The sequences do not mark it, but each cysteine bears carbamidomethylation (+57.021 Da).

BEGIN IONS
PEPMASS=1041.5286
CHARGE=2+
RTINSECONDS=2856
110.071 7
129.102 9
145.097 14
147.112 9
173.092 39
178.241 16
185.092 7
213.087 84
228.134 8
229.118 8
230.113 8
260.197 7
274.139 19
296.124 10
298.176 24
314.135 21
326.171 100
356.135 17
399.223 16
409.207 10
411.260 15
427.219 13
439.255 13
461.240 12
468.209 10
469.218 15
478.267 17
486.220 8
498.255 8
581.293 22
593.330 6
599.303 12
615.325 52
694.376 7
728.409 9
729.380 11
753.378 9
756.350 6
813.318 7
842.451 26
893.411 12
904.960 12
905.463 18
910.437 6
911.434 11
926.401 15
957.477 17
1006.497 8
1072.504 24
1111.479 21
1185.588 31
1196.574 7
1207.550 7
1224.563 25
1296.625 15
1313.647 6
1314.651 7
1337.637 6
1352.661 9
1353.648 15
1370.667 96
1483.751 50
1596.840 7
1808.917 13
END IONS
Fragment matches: 147.112 (y1) | 260.197 (y2) | 478.267 (y3) | 615.325 (y4) | 728.409 (y5) | 842.451 (y6) | 957.477 (y7) | 1072.504 (y8) | 1185.588 (y9) | 1313.647 (y10) | 1370.667 (y11) | 1483.751 (y12) | 1596.840 (y13) | 1808.917 (y15) | 904.960 (y15++) | 173.092 (b2) | 274.139 (b3) | 486.220 (b5) | 599.303 (b6) | 129.102 (y1-H2O) | 461.240 (y3-NH3) | 1296.625 (y10-NH3) | 1352.661 (y11-H2O) | 1353.648 (y11-NH3) | 468.209 (b5-H2O) | 581.293 (b6-H2O) | 694.376 (b7-H2O) | 145.097 (a2) | 185.092 (internal PD-CO) | 213.087 (internal PD) | 228.134 (internal NI) | 229.118 (internal DI) | 296.124 (internal TPD-H2O) | 314.135 (internal TPD) | 326.171 (internal PDI) | 356.135 (internal HW[Dioxidation]) | 399.223 (internal DIIG) | 427.219 (internal TPDI) | 439.255 (internal PDII) | 469.218 (internal IHW[Dioxidation]) | 110.071 (imm(H)) | 905.463 (y15++ isotope) | 1314.651 (y10 isotope)
Suggested sequence: TATPDIIGQLDDNIHW[Dioxidation]IK
Probability: 0.90
Modifications: dioxidation on W16
Formula: C92H144N24O31
Mass error: -0.1 ppm
Bond coverage: 15 of 17
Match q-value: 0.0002
Protein: Urocanate hydratase (hutU, A0A2A6EE48)
Position in protein: 470-487
Residues whose order the peaks leave open: T1-A2, P4-D5

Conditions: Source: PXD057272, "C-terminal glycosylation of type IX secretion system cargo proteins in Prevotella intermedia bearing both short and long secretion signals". The sample was sourced from Prevotella intermedia ATCC 25611 = DSM 20706. Sample conditions: strain: ATCC 25611; medium: brain-heart infusion and tryptic soy broth with hemin, vitamin K and cysteine; time: 24 h growth. For digestion, trypsin was used. Mass spectrometer: Orbitrap Fusion Lumos.